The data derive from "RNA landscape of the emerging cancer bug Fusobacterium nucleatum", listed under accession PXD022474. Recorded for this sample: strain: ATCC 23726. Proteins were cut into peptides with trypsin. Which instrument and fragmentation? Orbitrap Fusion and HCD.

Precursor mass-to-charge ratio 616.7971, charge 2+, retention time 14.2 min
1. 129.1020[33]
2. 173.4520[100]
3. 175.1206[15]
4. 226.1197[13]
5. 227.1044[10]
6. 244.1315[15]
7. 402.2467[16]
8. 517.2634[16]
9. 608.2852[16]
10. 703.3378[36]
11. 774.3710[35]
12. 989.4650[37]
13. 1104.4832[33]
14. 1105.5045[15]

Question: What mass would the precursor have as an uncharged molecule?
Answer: That works out to 1231.580 Da: (m/z − 1.00728) × 2.

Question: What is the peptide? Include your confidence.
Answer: KDSQAADDQVR
Reliability: 0.99

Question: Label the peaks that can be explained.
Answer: y1 175.1206; b2-H2O 226.1197; b2-NH3 227.1044; b2 244.1315; y3 402.2467; y4 517.2634; parent-NH3²⁺ 608.2852; y6 703.3378; y7 774.3710; y9 989.4650; y10 1104.4832